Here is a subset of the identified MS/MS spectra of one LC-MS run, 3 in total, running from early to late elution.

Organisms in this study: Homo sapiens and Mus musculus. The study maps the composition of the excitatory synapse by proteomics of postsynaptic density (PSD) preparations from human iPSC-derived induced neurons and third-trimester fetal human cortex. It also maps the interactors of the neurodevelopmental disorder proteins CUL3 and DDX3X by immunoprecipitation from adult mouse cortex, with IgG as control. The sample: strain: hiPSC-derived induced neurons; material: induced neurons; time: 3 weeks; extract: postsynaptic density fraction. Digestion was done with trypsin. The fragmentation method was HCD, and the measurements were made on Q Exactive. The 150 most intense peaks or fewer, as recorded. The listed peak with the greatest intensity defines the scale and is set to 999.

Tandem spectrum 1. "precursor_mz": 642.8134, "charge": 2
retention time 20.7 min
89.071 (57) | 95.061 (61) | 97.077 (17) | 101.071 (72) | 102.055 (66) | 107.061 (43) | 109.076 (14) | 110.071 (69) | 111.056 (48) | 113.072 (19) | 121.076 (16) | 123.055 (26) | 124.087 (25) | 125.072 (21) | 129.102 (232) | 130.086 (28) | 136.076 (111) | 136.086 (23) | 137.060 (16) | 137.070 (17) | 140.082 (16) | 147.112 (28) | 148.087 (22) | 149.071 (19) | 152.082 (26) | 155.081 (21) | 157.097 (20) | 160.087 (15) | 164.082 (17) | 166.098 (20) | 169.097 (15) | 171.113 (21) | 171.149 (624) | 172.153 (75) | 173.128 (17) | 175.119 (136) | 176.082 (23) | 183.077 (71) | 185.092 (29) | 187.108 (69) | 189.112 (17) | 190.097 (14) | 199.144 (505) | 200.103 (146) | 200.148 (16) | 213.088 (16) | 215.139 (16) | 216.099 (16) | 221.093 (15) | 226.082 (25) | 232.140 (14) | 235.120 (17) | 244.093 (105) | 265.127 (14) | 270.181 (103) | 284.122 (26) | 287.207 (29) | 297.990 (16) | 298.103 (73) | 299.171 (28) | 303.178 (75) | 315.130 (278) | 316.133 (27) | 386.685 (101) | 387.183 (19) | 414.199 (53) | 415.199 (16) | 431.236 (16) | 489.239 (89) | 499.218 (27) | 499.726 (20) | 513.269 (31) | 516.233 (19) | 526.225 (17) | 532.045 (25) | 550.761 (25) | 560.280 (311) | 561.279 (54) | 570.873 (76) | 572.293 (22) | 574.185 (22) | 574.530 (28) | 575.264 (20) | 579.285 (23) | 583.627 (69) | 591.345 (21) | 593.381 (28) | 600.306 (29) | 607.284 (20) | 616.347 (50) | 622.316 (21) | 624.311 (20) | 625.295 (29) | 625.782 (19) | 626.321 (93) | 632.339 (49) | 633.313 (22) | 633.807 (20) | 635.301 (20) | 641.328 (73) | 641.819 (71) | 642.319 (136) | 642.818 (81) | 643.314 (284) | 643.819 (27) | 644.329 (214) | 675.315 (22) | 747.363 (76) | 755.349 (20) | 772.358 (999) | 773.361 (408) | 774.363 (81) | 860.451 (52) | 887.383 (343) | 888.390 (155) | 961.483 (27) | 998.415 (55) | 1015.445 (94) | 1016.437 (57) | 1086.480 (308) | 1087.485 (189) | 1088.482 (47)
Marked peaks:
175.119 → y1 +R
232.140 → y2 +G
303.178 → y3 +A
489.239 → y5 +GE
560.280 → y6 +A
772.358 → y8 +PD
386.685 → y8^2
887.383 → y9 +D
1015.445 → y10 +Q
1086.480 → y11 +A
199.144 → b2 +VV
270.181 → b3 +A
513.269 → b5 +QD
998.415 → y10-NH3
499.218 → y10-H2O^2
171.149 → a2
171.113 → int. VA
185.092 → int. DP-CO
200.103 → int. AQ
213.088 → int. DP
216.099 → int. QD-CO
244.093 → int. QD
284.122 → int. PDA
299.171 → int. VAQ
315.130 → int. AQD
414.199 → int. VAQD
101.071 → immonium Q
102.055 → immonium E
172.153 → a2 13C
200.148 → b2 13C
316.133 → int. AQD 13C
415.199 → int. VAQD 13C
561.279 → y6 13C
773.361 → y8 13C
774.363 → y8 13C2
888.390 → y9 13C
1087.485 → y11 13C
1088.482 → y11 13C2
ID: VVAQDPDAGEAGR
Conf.: almost certain
Close rivals: none found
Formula: C52H85N17O21; Calculated monoisotopic mass: 1283.6106 Da; Precursor error: +1.3 ppm; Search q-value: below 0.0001

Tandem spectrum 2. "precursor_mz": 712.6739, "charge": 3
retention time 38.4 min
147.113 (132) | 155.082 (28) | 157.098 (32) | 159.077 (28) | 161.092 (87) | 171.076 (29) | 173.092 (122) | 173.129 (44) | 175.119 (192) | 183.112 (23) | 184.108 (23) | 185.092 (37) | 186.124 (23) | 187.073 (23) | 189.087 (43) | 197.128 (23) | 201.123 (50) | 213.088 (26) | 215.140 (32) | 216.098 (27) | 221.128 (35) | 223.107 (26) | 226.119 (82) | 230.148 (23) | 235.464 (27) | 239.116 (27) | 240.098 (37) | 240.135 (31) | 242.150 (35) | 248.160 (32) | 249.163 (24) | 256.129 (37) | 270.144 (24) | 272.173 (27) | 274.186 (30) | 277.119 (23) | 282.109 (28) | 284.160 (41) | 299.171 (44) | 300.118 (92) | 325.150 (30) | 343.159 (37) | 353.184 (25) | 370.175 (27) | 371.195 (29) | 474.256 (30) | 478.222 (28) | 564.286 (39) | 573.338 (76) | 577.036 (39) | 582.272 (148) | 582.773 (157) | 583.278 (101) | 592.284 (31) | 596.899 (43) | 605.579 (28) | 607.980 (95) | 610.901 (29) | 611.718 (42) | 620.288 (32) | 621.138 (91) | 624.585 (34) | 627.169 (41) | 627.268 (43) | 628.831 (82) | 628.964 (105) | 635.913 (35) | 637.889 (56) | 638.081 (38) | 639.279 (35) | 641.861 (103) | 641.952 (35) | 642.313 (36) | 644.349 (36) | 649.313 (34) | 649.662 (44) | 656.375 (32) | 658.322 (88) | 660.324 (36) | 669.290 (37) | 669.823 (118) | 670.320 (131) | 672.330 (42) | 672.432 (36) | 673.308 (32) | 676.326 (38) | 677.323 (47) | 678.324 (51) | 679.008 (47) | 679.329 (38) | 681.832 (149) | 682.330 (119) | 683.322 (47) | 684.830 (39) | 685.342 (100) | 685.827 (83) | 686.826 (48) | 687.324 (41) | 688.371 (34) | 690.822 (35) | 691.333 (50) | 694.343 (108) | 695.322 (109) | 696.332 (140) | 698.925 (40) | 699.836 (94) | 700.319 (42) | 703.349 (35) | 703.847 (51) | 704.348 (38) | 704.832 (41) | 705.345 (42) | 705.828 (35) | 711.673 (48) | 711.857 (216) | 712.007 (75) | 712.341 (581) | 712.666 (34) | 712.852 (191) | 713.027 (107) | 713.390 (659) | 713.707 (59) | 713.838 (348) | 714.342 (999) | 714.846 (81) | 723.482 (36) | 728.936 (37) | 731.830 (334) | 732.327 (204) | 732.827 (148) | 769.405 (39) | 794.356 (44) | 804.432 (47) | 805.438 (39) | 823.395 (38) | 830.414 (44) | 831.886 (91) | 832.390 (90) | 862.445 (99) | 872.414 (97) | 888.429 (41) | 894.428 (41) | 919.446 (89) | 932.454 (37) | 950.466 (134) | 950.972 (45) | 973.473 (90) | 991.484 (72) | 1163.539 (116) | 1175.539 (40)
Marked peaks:
147.113 → y1 +K
573.338 → y6
919.446 → y10
1163.539 → y12 +PM[+15.9949]
582.272 → y12^2
731.830 → y15^2 +PSD
831.886 → y17^2 +SL
888.429 → y18^2 +L
173.092 → b2 +TA
474.256 → b5 +TSL
973.473 → b10
155.082 → b2-H2O
256.129 → b3-H2O
343.159 → b4-H2O
582.773 → y12^2 13C
583.278 → y12^2 13C2
732.327 → y15^2 13C
732.827 → y15^2 13C2
832.390 → y17^2 13C
ID: TATSLSLPSDPM[+15.9949]GDSSPGSGKK
Conf.: highly likely
Close rivals: none found
Formula: C87H146N24O36S; Calculated monoisotopic mass: 2135.0052 Da; Precursor error: -2.5 ppm; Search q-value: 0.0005

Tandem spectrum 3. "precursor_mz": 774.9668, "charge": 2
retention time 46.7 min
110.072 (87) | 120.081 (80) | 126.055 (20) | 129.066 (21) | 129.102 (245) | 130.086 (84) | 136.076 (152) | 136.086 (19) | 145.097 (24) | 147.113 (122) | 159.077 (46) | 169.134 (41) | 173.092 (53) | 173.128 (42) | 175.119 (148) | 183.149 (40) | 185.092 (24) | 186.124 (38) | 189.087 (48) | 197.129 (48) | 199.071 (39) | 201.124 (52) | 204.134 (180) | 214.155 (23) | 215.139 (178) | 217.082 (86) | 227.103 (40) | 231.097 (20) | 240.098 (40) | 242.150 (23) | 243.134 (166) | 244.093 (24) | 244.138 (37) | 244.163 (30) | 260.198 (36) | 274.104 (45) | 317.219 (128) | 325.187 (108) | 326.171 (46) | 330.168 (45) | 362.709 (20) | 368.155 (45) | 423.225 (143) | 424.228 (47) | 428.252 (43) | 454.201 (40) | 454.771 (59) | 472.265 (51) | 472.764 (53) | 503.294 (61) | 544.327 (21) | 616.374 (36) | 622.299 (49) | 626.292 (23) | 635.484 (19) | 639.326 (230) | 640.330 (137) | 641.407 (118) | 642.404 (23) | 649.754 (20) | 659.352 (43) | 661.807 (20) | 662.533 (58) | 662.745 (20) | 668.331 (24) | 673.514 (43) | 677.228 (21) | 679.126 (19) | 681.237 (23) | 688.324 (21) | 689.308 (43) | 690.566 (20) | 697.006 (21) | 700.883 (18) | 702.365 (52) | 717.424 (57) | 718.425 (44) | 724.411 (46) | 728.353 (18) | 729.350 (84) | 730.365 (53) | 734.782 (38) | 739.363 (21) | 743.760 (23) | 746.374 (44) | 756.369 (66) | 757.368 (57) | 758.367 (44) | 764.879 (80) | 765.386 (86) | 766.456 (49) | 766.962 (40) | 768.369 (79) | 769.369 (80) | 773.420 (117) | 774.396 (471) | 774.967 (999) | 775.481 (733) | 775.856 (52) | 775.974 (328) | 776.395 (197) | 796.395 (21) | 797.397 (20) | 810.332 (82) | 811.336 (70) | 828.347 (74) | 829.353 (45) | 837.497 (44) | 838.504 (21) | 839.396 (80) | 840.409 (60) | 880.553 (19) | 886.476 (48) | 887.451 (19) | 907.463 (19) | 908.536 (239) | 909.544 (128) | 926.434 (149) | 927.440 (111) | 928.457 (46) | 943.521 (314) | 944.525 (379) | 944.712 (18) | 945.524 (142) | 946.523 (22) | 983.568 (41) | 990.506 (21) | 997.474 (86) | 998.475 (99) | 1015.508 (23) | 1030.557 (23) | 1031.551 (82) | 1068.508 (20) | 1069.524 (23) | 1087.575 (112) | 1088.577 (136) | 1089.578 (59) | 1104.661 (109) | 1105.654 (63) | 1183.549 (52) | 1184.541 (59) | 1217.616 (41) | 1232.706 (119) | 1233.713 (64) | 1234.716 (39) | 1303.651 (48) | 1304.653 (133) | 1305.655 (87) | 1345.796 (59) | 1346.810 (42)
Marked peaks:
147.113 → y1 +K
204.134 → y2 +G
317.219 → y3 +L
641.407 → y6 +PVQ
724.411 → b7
362.709 → b7^2
837.497 → b8 +L
908.536 → b9 +A
454.771 → b9^2
503.294 → b10^2 +P
1104.661 → b11 +V
1232.706 → b12 +Q
1345.796 → b13 +L
129.102 → y1-H2O
130.086 → y1-NH3
186.124 → y2-H2O
428.252 → y4-NH3
766.456 → p-NH3^2
774.967 → p^2
642.404 → y6 13C
766.962 → p-NH3^2 13C
838.504 → b8 13C
909.544 → b9 13C
1105.654 → b11 13C
1233.713 → b12 13C
1234.716 → b12 13C2
1346.810 → b13 13C
ID: RTPNGVVLAPVQLGK
Conf.: almost certain
Close rivals: none found
Formula: C69H121N21O19; Calculated monoisotopic mass: 1547.9148 Da; Precursor error: +2.8 ppm; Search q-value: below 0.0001